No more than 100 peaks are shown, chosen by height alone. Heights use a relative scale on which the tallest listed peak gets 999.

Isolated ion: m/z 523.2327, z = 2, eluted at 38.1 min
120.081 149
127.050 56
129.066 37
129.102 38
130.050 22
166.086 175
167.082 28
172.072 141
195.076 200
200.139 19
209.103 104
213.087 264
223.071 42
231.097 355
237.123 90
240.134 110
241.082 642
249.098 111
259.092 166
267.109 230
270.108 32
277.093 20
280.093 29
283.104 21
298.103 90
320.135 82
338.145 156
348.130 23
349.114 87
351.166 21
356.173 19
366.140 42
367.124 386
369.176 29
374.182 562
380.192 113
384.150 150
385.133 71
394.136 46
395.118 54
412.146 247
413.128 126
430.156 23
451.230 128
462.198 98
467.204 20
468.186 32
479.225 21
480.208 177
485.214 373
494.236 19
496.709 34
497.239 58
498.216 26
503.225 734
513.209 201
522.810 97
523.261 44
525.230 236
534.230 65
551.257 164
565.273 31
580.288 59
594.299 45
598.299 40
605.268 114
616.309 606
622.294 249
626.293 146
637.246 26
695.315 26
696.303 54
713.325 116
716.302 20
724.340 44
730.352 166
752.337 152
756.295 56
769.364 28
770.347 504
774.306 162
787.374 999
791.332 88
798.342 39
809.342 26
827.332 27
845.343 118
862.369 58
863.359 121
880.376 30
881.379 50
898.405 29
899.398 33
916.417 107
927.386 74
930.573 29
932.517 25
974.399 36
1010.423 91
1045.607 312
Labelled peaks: [(166.086, "y1"), (237.123, "y2"), (374.182, "y3"), (503.225, "y4"), (616.309, "y5"), (730.352, "y6"), (787.374, "y7"), (916.417, "y8"), (259.092, "b2"), (430.156, "b4"), (809.342, "b7"), (880.376, "b8"), (356.173, "y3-H2O"), (485.214, "y4-H2O"), (598.299, "y5-H2O"), (713.325, "y6-NH3"), (769.364, "y7-H2O"), (770.347, "y7-NH3"), (898.405, "y8-H2O"), (241.082, "b2-H2O"), (298.103, "b3-H2O"), (412.146, "b4-H2O"), (413.128, "b4-NH3"), (525.230, "b5-H2O"), (791.332, "b7-H2O"), (862.369, "b8-H2O"), (863.359, "b8-NH3"), (231.097, "a2"), (172.072, "GN internal"), (209.103, "HA internal"), (249.098, "EH-H2O internal"), (267.109, "EH internal"), (320.135, "EHA-H2O internal"), (338.145, "EHA internal"), (380.192, "IEH internal"), (451.230, "IEHA internal"), (494.236, "NIEH internal"), (120.081, "imm F")]
Likeliest peptide: EEGNIEHAF, probability 99%
PTMs: none; Elemental formula: C45H64N12O17; Calculated monoisotopic mass: 1044.4512 Da; Mass error: -0.4 ppm; Taxon: Homo sapiens; Precursor neutral mass: 1044.451 Da

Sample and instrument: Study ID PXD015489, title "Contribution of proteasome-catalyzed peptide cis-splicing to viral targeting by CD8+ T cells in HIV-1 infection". Biological source: Homo sapiens. Conditions of this sample: strain: C8166; material: T cell line cells; treatment: uninfected; extract: HLA class I-bound peptides (W6/32 immunoprecipitation). Take into account that no protease digestion was applied to these peptides. The spectra were recorded on Orbitrap Fusion Lumos.